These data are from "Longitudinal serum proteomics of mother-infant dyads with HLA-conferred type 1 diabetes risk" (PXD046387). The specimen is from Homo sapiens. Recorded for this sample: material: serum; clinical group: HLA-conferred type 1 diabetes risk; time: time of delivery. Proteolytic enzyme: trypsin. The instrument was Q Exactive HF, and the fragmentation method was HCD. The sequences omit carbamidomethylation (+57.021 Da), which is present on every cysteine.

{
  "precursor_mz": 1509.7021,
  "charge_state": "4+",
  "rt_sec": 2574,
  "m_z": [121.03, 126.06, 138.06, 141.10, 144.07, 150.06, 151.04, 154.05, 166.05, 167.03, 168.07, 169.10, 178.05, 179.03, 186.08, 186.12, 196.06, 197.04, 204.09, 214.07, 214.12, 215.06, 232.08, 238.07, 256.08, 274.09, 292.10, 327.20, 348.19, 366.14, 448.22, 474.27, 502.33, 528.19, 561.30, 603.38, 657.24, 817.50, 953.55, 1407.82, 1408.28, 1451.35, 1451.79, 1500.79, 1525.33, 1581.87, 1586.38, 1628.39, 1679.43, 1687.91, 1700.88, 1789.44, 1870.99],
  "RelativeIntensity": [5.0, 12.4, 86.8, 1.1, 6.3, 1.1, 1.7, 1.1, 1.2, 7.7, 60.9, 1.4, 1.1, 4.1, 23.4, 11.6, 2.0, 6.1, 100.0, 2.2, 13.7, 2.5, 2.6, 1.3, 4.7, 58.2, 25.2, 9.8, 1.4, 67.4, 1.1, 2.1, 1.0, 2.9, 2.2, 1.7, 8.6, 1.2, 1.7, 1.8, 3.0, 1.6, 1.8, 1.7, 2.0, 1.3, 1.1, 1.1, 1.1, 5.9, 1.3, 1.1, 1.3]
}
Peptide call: not identified
Measured neutral mass: 6034.779 Da